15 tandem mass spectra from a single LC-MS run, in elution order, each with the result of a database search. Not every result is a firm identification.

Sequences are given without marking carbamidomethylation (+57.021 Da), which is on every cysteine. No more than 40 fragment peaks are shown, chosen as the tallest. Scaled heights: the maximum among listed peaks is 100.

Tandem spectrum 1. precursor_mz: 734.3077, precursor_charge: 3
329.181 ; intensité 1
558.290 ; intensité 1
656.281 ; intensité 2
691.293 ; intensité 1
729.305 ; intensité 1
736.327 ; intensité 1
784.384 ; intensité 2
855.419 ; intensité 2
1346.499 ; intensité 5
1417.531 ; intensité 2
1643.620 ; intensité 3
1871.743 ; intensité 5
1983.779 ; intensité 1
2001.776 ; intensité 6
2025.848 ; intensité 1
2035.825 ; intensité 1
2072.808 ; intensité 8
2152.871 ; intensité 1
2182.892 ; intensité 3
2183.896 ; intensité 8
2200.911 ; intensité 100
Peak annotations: b3 (329.181), b6 (558.290), b8 (784.384), b9 (855.419), y13 (1346.499), y14 (1417.531), y16 (1643.620), y20-H2O (1983.779), y20 (2001.776), b21-H2O (2035.825), y21 (2072.808), p (2200.911)
Assignment: KAEGTAPEAPAAESESTTEASE, carrying a potassium ion in place of a proton (+37.956 Da) at an undetermined site, 0.40; else something else, 0.60

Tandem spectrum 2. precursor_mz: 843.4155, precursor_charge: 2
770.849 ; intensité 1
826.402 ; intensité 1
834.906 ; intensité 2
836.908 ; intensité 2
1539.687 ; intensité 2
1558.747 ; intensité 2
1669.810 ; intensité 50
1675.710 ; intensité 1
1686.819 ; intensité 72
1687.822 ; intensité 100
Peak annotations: p-NH3²⁺ (834.906), b13 (1539.687)
Assignment: QKETQDLLNSCTVK + a sodium ion in place of a proton (+21.982 Da) (site open), 0.25; else something else, 0.75

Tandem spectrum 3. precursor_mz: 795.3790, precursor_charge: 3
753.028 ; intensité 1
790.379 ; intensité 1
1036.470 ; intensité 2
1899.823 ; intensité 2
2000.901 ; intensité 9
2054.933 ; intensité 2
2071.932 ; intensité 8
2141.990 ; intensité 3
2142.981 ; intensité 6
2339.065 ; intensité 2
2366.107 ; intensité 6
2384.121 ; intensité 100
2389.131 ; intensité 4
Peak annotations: y18²⁺ (1036.470), y16 (1899.823), y17 (2000.901), y18-NH3 (2054.933), y18 (2071.932), y19 (2142.981), p (2384.121)
Assignment: AGLAATAESYKQHNQDLINSSK + a potassium ion in place of a proton (+37.956 Da) (site open), 0.40; else something else, 0.60

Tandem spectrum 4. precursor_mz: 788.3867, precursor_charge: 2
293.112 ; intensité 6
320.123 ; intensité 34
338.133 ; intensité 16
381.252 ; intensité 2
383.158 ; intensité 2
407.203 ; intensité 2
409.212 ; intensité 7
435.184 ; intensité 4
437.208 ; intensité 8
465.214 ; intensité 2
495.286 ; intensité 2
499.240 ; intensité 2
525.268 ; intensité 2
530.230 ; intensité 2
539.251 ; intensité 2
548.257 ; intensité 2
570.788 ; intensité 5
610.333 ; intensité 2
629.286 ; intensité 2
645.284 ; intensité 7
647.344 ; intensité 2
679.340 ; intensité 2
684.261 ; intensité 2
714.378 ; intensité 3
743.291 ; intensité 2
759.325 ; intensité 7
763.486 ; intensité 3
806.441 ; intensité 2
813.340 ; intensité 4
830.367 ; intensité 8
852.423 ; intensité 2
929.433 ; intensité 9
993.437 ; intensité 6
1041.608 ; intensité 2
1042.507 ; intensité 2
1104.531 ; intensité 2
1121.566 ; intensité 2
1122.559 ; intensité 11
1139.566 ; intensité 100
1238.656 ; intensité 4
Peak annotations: b3-H2O (320.123), b3 (338.133), PLVA internal (381.252), b4 (437.208), y9²⁺ (465.214), y5 (548.257), y6 (645.284), b6 (647.344), y7 (759.325), y8-NH3 (813.340), y8 (830.367), y9 (929.433), y10 (1042.507), y11-H2O (1121.566), y11-NH3 (1122.559), y11 (1139.566), y12 (1238.656)
Assignment: SSYVPLVAND(-h2o)SAENK, 0.65; else SSYVPLVANDS(-h2o)AENK, 0.15; else SSYVPLVANDSAE(-h2o)NK, 0.10
Positional isomers that this scan does not fully resolve.

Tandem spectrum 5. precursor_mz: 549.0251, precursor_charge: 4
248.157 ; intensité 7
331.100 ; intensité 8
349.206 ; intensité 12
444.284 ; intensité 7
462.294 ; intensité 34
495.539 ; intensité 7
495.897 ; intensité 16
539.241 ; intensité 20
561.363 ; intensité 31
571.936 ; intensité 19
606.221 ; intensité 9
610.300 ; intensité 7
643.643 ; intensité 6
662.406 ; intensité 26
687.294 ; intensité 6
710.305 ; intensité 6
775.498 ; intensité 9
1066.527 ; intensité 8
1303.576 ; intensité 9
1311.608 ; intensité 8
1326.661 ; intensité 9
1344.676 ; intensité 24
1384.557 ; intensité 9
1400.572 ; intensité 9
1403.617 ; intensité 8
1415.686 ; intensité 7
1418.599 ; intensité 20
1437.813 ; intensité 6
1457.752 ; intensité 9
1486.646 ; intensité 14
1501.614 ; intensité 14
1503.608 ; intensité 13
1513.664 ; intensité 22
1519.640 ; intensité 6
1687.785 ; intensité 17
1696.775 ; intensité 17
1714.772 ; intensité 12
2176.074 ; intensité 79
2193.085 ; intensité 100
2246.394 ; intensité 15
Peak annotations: y2 (248.157), b5²⁺ (331.100), y3 (349.206), y4-H2O (444.284), y4 (462.294), y5 (561.363), y6 (662.406), y7 (775.498), b11 (1303.576), b12-H2O (1400.572), b12 (1418.599), b13-H2O (1513.664), b15-NH3 (1714.772), p (2193.085)
Assignment: QHNQDLINSSKDLTVLTTK and a calcium ion in place of two protons (+37.947 Da), position not fixed by the fragments, 0.40; else something else, 0.60

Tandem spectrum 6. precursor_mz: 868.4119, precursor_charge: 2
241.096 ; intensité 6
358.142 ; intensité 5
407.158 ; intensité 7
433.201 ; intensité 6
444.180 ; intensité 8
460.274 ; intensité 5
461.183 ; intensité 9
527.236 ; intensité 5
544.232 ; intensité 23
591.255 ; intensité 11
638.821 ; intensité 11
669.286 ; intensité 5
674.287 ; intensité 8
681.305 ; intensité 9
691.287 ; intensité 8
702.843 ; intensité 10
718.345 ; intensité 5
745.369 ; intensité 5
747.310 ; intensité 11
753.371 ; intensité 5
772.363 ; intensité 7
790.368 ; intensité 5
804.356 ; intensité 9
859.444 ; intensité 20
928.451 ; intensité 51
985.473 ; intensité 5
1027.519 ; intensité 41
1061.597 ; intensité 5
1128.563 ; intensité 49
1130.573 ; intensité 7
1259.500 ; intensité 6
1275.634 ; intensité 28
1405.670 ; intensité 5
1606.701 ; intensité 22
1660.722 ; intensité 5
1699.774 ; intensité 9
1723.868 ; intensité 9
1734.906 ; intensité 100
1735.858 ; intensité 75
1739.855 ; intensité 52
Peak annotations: y13²⁺ (702.843), y14²⁺ (753.371), b7-H2O (790.368), y9 (928.451), y10 (1027.519), y11 (1128.563), b12-NH3 (1259.500), y12 (1275.634)
Assignment: ETTEFTVN(-nh3)GQDALATR, 0.25; else ETTEFTVNGQ(-nh3)DALATR, 0.10; else something else, 0.65
Positional isomers that this scan does not fully resolve.

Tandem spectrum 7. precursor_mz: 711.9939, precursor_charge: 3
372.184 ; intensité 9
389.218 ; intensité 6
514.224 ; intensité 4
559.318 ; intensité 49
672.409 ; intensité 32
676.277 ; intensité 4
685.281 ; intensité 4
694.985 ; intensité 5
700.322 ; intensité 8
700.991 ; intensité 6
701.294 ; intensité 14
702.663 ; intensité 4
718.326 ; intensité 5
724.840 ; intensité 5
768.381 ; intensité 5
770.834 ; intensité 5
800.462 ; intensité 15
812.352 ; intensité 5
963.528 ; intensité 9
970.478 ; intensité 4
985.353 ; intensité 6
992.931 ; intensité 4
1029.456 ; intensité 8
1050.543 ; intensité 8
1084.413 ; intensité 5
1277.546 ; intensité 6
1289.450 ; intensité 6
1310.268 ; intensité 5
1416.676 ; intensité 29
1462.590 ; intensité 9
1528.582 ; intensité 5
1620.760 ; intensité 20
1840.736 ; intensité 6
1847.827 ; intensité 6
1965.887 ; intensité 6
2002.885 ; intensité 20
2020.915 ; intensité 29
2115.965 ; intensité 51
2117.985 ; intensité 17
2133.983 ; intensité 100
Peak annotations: y3-NH3 (372.184), y3 (389.218), b5 (514.224), y5 (559.318), y6 (672.409), y13-NH3²⁺ (700.322), b7-NH3 (701.294), b7 (718.326), y7 (800.462), y8 (963.528), b10 (985.353), y9 (1050.543), b11 (1084.413), y13 (1416.676), b14 (1462.590), y15 (1620.760), y19-H2O (2002.885), y19 (2020.915), p (2133.983)
Assignment: LGDNNGFGGEVSYQLGLNQK with an aluminium ion in place of three protons (+23.958 Da); the site is not settled, 0.90

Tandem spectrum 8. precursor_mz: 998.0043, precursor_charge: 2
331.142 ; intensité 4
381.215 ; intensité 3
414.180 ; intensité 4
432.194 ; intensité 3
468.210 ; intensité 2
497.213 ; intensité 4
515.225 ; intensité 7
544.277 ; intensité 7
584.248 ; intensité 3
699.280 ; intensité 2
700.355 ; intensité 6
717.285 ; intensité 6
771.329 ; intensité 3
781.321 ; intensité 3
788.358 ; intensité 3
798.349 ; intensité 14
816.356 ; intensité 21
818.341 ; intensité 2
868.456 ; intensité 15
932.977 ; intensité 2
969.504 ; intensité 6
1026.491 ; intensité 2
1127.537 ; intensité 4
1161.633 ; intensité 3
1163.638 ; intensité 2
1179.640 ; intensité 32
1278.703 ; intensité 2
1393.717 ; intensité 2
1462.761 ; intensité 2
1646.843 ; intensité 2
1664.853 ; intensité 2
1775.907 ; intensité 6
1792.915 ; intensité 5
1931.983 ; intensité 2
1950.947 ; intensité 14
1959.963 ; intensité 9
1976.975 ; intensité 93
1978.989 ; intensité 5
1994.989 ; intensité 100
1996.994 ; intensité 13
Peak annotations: b3 (331.142), y3 (381.215), b4-H2O (414.180), b4 (432.194), b5-H2O (497.213), b5 (515.225), y4 (544.277), b6-H2O (584.248), b7-H2O (699.280), y6 (700.355), b7 (717.285), a8 (788.358), b8-H2O (798.349), b8 (816.356), y8 (868.456), y9 (969.504), b10 (1026.491), b11 (1127.537), y11-H2O (1161.633), y11 (1179.640), y12 (1278.703), y13 (1393.717), y14-H2O (1462.761), y16-H2O (1646.843), y16 (1664.853), y17-NH3 (1775.907), y17 (1792.915), p (1994.989)
Assignment: MAQTT(-h2o)SDVPITPAGVYSFK, 0.65; else MAQTTS(-h2o)DVPITPAGVYSFK, 0.15; else MAQT(-h2o)TSDVPITPAGVYSFK, 0.10
Positional isomers that this scan does not fully resolve.

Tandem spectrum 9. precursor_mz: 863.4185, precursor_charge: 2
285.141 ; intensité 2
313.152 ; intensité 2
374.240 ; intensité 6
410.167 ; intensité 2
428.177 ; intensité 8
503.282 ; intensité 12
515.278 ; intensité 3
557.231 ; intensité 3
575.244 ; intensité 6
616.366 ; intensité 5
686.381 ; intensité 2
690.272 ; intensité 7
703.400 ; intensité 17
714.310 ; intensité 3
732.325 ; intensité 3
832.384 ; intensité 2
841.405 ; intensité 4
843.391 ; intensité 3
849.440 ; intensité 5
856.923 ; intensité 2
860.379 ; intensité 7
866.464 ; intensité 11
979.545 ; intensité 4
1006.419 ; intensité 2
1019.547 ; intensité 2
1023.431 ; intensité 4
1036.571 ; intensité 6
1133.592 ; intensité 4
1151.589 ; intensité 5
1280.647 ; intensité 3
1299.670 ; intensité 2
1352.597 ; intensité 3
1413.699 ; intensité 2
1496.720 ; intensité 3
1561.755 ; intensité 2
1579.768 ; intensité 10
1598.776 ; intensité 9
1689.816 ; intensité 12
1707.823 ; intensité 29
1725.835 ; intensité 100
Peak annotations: b4 (313.152), y3 (374.240), b5-H2O (410.167), b5 (428.177), y4 (503.282), b6-H2O (557.231), b6 (575.244), y5 (616.366), y6-NH3 (686.381), b7 (690.272), y6 (703.400), a9 (832.384), y7-NH3 (849.440), b9 (860.379), y7 (866.464), y8 (979.545), y9-NH3 (1019.547), b10 (1023.431), y9 (1036.571), y10-H2O (1133.592), y10 (1151.589), y11-H2O (1280.647), b13 (1352.597), y12 (1413.699), y13 (1496.720), y14-H2O (1579.768), p (1725.835)
Assignment: GATT(-h2o)DFDGLYSIEVQK, 0.65; else GAT(-h2o)TDFDGLYSIEVQK, 0.20; else GATTD(-h2o)FDGLYSIEVQK, 0.05
Positional isomers that this scan does not fully resolve.

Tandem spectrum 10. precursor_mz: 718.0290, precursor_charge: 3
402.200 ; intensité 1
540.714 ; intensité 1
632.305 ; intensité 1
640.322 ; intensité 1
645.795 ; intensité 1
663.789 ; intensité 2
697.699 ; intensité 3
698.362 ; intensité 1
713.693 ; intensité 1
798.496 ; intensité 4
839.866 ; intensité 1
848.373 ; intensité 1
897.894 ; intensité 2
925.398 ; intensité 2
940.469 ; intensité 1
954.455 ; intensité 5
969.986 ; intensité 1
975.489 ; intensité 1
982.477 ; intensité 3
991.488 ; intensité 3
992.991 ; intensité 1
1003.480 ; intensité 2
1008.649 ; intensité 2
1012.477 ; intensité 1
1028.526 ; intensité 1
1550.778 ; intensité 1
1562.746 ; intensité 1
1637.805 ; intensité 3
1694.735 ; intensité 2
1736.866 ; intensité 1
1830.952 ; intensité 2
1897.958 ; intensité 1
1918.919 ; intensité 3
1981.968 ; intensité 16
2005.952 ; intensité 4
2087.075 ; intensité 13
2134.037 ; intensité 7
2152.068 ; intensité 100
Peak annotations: y8 (798.496), y20-H2O²⁺ (982.477), y20²⁺ (991.488), y10 (1008.649), y15 (1550.778), y16 (1637.805), b18 (1694.735), y17 (1736.866), y20 (1981.968), b21 (2005.952), p (2152.068)
Assignment: AVSGTVSDNAGM(ox)PLPGVSVLVK with a potassium ion in place of a proton (+37.956 Da); the site is not settled, 0.40; else something else, 0.60

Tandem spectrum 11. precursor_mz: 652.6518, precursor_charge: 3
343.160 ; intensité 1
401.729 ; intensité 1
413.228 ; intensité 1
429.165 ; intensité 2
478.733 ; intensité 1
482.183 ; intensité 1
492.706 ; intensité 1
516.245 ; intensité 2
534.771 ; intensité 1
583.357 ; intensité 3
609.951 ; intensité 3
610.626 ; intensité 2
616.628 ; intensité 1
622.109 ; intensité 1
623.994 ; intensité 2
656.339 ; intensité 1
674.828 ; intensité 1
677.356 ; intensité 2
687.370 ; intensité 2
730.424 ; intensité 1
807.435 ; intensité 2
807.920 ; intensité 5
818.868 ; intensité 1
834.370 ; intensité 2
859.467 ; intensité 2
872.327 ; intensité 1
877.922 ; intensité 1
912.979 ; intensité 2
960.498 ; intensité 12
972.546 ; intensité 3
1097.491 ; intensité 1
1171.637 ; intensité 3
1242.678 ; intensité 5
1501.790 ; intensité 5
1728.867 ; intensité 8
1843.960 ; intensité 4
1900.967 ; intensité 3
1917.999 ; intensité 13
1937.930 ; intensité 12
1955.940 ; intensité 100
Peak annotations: y9²⁺ (492.706), b5 (583.357), b6 (730.424), b7 (859.467), b8 (972.546), y10 (1097.491), p (1955.940)
Assignment: RALELFELIDENEAAGK with a calcium ion in place of two protons (+37.947 Da) (unlocalised), 0.40; else something else, 0.60

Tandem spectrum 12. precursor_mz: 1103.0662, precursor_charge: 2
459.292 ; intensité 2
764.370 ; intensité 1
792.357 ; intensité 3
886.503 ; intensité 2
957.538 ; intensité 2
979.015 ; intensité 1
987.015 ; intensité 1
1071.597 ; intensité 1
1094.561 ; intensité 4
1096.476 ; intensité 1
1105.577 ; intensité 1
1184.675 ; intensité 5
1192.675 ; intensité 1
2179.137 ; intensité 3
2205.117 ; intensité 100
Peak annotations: y5 (459.292), b7 (792.357), y9 (886.503), y10 (957.538), y19²⁺ (987.015), y11 (1071.597), p-NH3²⁺ (1094.561), y12 (1184.675), p (2205.117)
Assignment: YS(-h2o)YPGIEQTLNAANLEAAVAK, 0.35; else something else, 0.65

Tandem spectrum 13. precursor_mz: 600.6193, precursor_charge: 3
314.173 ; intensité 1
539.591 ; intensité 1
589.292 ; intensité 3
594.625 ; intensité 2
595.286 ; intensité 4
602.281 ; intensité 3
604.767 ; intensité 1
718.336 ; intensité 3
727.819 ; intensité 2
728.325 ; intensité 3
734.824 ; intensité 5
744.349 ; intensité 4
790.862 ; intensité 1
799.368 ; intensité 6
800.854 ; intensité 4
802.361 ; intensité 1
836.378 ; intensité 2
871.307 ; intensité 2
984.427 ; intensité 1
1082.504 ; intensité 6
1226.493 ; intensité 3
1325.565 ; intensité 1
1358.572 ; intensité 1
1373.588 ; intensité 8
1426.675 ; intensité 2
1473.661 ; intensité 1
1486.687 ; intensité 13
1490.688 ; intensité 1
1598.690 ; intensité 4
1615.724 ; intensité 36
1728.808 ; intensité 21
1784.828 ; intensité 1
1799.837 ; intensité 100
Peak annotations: b3 (314.173), y6 (589.292), p-H2O³⁺ (594.625), y11-H2O²⁺ (604.767), y7 (718.336), y13-H2O²⁺ (734.824), y14-H2O²⁺ (799.368), y8 (871.307), b9 (1082.504), y12 (1373.588), y13 (1486.687), y14-NH3 (1598.690), y14 (1615.724), y15 (1728.808), p (1799.837)
Assignment: ALELFELIDENEAAGK with a calcium ion in place of two protons (+37.947 Da); the site is not settled, 0.40; else something else, 0.60

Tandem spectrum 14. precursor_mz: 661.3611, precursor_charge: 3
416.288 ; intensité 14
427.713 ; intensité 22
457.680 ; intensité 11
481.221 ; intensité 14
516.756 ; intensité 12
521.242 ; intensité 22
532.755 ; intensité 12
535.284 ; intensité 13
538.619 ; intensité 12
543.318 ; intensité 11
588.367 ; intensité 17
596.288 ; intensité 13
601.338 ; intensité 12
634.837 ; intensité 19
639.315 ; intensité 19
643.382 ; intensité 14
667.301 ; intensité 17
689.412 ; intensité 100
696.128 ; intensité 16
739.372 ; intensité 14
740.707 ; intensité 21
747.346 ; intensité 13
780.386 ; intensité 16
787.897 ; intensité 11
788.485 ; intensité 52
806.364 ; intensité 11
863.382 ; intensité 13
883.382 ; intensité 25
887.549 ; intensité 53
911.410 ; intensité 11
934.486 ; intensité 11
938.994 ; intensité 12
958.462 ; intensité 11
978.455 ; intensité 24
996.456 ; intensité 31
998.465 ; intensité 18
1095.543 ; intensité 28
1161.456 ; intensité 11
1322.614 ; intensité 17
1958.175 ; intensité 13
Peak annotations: y4 (416.288), y6 (588.367), b7 (667.301), y7 (689.412), b8 (780.386), y8 (788.485), y9 (887.549), b10-H2O (978.455), b10 (996.456), b11 (1095.543)
Assignment: LAGD(-h2o)AQELESVVVTTALGVK, 0.20; else LAGDAQE(-h2o)LESVVVTTALGVK, 0.15; else something else, 0.65
Positional isomers that this scan does not fully resolve.

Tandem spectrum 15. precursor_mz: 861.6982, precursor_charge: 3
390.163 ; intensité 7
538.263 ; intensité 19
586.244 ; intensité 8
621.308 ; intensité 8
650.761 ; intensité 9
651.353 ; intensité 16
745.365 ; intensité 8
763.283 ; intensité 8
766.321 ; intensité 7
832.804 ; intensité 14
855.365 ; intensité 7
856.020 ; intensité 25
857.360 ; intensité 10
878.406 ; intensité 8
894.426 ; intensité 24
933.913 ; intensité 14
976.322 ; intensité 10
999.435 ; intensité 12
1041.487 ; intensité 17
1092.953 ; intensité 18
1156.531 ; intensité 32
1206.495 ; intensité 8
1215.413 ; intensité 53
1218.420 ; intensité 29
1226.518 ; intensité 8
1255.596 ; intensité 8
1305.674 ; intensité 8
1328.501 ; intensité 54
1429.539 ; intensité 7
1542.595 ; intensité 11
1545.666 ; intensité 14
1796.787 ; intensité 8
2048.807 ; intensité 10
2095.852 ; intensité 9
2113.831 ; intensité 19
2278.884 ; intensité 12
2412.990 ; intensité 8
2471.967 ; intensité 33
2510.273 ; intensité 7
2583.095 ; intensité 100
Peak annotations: y5 (538.263), b6 (586.244), y6 (651.353), p-NH3³⁺ (856.020), y8 (894.426), y16²⁺ (933.913), y17²⁺ (999.435), y9 (1041.487), y10 (1156.531), b11 (1215.413), y22-H2O²⁺ (1226.518), y11 (1255.596), b12 (1328.501), b14 (1542.595), y18-NH3 (2095.852), y21 (2412.990), p (2583.095)
Assignment: LGDNADMAM(ox)IELVDFNELYNGGK with a calcium ion in place of two protons (+37.947 Da) (unlocalised), 0.35; else something else, 0.65

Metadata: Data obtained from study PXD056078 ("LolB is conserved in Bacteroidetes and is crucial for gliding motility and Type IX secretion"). The sample was obtained from Flavobacterium johnsoniae. The peptides result from digestion with trypsin. Instrument | timsTOF Pro.